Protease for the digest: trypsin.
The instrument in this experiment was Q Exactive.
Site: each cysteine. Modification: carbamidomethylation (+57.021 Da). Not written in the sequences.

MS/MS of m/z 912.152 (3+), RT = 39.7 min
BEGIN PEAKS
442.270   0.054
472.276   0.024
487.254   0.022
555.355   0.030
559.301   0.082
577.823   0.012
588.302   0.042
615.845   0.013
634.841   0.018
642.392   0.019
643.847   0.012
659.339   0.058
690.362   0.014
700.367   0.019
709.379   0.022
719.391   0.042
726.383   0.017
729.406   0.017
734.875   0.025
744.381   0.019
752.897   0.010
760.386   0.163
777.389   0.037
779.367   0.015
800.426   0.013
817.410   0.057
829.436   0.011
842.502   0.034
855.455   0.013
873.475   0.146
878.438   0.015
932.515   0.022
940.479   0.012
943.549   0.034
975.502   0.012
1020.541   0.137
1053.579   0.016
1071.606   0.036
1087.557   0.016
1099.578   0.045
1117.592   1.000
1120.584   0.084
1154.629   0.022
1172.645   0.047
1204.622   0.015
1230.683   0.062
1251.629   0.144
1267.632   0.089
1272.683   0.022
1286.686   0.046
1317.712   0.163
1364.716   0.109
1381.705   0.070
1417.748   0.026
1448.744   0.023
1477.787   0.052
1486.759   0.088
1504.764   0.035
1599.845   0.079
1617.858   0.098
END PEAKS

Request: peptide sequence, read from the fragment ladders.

The 3+ precursor ion, m/z 912.152, has neutral mass 2733.434 Da.

y series, read from the C-terminus, beginning at water plus a proton (19.018):
y(n) 487.254: +468.236 = residues not identified by this step
y(n) 588.302: +101.048 = T
y(n) 659.339: +71.037 = A
y(n) 760.386: +101.047 = T
y(n) 873.475: +113.089 = L/I
y(n) 1020.541: +147.066 = F
y(n) 1117.592: +97.051 = P
y(n) 1230.683: +113.091 = L/I
y(n) 1317.712: +87.029 = S
y(n) 1448.744: +131.032 = M
Last y ion to whole peptide (MH+): 1285.70 = residues not identified by this step

The b ladder begins at 1.007 (a proton) and is read from the N-terminus:
b(n) 442.270: +441.263 = residues not identified by this step
b(n) 555.355: +113.085 = L/I
b(n) 642.392: +87.037 = S
b(n) 729.406: +87.014 = S
b(n) 842.502: +113.096 = L/I
b(n) 943.549: +101.047 = T
b(n) 1071.606: +128.057 = Q
b(n) 1172.645: +101.039 = T
b(n) 1286.686: +114.041 = N
b(n) 1504.764: +218.078 = perhaps A + M(+15.99), or M + S (order unknown)
b(n) 1617.858: +113.094 = L/I

That gives [441.263 Da]LSSLTQTNMSLPFLTAT[468.236 Da]; these steps do not settle the rest. Leu and Ile weigh the same, so both are written L.

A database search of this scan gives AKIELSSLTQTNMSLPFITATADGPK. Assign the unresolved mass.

441.263: AKIE, 441.259 by calculation
468.236: ADGPK, 468.233 by calculation
Calculated mass 2733.426 Da; observed 2733.434 Da.

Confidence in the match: 0.99
What each peak is: 442.27 b4+; 472.28 b9++; 487.25 y5+; 555.36 b5+; 559.30 y11++; 577.82 b11-H2O++; 588.30 y6+; 615.85 y12++; 634.84 b12-H2O++; 642.39 b6+; 643.85 b12++; 659.34 y7+; 700.37 b13-H2O++; 709.38 b13++; 729.41 b7+; 744.38 b14-NH3++; 752.90 b14++; 760.39 y8+; 800.43 b15-H2O++; 842.50 b8+; 855.46 y9-H2O+; 873.48 y9+; 943.55 b9+; 1020.54 y10+; 1053.58 b10-H2O+; 1071.61 b10+; 1099.58 y11-H2O+; 1117.59 y11+; 1154.63 b11-H2O+; 1172.65 b11+; 1230.68 y12+; 1286.69 b12+; 1317.71 y13+; 1417.75 b13+; 1448.74 y14+; 1486.76 b14-H2O+; 1504.76 b14+; 1599.85 b15-H2O+; 1617.86 b15+